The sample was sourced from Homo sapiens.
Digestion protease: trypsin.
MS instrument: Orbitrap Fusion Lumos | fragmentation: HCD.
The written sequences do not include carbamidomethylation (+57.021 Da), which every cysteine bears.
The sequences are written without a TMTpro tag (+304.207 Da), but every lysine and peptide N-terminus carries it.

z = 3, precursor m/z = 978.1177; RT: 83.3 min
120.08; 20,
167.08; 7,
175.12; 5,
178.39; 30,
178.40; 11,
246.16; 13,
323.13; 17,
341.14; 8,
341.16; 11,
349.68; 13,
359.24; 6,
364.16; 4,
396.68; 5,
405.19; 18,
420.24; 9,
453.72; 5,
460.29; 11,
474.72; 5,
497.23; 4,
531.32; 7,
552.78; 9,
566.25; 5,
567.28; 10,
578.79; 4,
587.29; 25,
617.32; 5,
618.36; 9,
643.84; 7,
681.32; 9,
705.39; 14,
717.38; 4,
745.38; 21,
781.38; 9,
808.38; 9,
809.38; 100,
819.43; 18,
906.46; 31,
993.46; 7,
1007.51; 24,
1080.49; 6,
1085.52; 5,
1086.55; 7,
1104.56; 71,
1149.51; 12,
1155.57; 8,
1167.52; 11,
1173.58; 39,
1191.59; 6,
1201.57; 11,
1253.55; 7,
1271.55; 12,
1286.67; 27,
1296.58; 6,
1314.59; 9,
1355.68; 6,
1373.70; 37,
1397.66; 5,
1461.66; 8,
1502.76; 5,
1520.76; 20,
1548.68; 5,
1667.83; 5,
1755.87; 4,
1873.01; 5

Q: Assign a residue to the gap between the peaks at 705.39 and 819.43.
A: With a residue mass of 114.04, asparagine (N) matches the gap of 114.04.

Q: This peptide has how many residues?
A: A total of 24 residues.

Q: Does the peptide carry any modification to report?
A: Yes. Modification entry: oxidation on M2 and phosphorylation on S13.

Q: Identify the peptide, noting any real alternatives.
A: DM[Oxidation]NQPSSSFFSIS[Phospho]PTSNSSATIAR
Confidence: 0.99

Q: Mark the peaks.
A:
y1 175.12
y2 246.16
y3 359.24
y4 460.29
y5 531.32
y6 618.36
y7 705.39
y8 819.43
y9 906.46
y10 1007.51
y11 1104.56
y11²⁺ 552.78
y12 1271.55
b1 420.24
b2 567.28
b3 681.32
b4 809.38
b6 993.46
b7 1080.49
b8 1167.52
b9 1314.59
b10 1461.66
b11 1548.68
y11-H2O 1086.55
y12-H3PO4 1173.58
y12-H2O 1253.55
y12-H3PO4²⁺ 587.29
y13-H3PO4 1286.67
y13-H3PO4²⁺ 643.84
y14-H3PO4 1373.70
y15-H3PO4 1520.76
y16-H3PO4 1667.83
b3-CH4SO 617.32
b4-CH4SO 745.38
b8-H2O 1149.51
b9-H2O 1296.58
b10-CH4SO 1397.66
a4 781.38
immonium F 120.08

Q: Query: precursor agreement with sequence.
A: The calculated m/z is 978.1167, so the error is +1.0 ppm.

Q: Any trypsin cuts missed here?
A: None present.

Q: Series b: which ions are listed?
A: b1, b2, b3, b4, b6, b7, b8, b9, b10 and b11.

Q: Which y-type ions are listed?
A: y1, y2, y3, y4, y5, y6, y7, y8, y9, y10, y11 and y12.